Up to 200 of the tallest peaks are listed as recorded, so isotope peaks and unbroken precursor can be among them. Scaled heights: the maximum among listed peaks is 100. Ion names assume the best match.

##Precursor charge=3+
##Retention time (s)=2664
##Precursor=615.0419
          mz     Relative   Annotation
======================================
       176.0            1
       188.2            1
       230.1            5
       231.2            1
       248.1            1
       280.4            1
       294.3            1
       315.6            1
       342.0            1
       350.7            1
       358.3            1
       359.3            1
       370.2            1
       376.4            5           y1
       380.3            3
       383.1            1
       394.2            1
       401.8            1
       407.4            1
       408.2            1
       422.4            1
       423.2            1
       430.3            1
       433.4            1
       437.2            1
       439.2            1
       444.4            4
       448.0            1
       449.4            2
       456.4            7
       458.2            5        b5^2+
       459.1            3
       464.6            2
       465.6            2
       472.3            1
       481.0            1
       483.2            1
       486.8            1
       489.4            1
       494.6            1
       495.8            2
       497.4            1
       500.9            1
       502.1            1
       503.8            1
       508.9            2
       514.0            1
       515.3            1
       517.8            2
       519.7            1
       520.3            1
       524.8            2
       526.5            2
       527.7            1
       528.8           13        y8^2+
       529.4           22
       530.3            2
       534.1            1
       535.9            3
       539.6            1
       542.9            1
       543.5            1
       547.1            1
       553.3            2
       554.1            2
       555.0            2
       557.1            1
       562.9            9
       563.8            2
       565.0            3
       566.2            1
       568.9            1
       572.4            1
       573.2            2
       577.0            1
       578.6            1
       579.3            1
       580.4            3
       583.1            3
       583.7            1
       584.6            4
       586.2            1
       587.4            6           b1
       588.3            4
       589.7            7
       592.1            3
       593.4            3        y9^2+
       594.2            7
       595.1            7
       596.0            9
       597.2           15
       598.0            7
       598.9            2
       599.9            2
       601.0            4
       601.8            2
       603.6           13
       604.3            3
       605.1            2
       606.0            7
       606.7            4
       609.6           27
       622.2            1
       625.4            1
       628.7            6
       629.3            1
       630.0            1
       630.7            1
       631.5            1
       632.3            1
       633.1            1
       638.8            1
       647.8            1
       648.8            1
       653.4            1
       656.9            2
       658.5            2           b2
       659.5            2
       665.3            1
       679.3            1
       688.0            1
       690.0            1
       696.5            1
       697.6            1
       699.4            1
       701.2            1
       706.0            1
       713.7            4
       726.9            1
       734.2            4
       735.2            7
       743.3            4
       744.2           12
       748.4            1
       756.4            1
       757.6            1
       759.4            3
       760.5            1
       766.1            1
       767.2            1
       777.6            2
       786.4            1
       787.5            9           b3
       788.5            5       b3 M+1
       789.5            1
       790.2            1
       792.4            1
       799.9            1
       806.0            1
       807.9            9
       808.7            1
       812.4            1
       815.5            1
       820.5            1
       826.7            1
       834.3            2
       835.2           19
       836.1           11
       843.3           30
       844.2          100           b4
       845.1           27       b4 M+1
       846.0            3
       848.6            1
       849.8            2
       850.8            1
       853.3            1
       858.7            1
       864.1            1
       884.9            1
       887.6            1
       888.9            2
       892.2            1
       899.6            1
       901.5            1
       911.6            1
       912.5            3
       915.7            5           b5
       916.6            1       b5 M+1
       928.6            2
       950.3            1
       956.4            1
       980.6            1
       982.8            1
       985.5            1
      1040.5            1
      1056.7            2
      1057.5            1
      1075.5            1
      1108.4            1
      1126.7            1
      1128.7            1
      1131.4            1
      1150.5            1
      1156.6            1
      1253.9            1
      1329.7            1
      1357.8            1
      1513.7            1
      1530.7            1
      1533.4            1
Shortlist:
- [TMT6plex]-K[TMT6plex]AEGAPNQGRK[TMT6plex]	good
Chemical formula: C71[13C]12H142N21[15N]3O22
Calculated monoisotopic mass: 1842.1044 Da
Error: -0.3 ppm
Bonds covered: 6 of 10
Source protein: Ribosome-binding protein 1 (RRBP1, Q9P2E9)
Location: 211-221
Order not fixed by the main ion series: P6-R10

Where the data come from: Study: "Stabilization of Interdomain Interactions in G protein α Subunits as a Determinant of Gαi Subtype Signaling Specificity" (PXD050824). organism=Homo sapiens. The peptides come from proteins digested with trypsin. How were the spectra acquired? On Orbitrap Fusion, using CID. Fragments were measured at unit resolution, so match them within 0.5 m/z.